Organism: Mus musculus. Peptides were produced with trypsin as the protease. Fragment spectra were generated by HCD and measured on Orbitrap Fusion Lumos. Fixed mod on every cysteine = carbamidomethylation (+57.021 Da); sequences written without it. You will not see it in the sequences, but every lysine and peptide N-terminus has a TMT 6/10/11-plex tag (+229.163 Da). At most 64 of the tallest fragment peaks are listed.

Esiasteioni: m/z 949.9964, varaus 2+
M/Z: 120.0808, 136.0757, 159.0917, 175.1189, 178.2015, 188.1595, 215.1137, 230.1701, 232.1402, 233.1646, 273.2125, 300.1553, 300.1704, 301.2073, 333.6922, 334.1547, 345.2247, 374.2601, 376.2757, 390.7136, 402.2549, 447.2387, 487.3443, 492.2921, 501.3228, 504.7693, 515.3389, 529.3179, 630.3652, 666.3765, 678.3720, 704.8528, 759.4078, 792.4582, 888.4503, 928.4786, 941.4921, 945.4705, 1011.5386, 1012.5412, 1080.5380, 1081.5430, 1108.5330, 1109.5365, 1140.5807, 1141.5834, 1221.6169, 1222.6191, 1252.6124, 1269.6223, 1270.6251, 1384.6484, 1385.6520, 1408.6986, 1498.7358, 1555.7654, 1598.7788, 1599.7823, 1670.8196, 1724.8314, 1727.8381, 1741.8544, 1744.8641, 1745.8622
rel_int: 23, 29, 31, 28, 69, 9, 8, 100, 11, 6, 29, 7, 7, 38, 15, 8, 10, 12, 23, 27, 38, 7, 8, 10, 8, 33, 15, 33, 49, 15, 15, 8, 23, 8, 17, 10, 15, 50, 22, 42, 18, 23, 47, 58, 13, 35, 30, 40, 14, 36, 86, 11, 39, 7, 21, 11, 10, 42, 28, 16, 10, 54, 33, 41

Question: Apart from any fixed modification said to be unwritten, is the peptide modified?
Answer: No, none to report.

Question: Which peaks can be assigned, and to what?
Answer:
175.1189  y(1)
232.1402  y(2)
345.2247  y(3)
492.2921  y(4)
678.3720  y(5)
1011.5386  y(8)
1140.5807  y(9)
1269.6223  y(10)
1384.6484  y(11)
1598.7788  y(13)
301.2073  b(1)
402.2549  b(2)
515.3389  b(3)
630.3652  b(4)
759.4078  b(5)
888.4503  b(6)
945.4705  b(7)
1108.5330  b(8)
1221.6169  b(9)
215.1137  y(2)-NH3
273.2125  a(1)
374.2601  a(2)
487.3443  a(3)
1080.5380  a(8)
447.2387  internal-IWF
120.0808  immonium F
136.0757  immonium Y
159.0917  immonium W
230.1701  tag ion
1081.5430  a(8) isotope
1109.5365  b(8) isotope
1222.6191  b(9) isotope

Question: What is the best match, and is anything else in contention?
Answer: ATIDEEGYIWFLGR
Conf.: 99%
Next best: -

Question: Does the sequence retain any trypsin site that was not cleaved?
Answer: Count: 0.

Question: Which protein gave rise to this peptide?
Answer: Acyl-coenzyme A synthetase ACSM1, mitochondrial (Acsm1, Q91VA0), residues 450 to 463.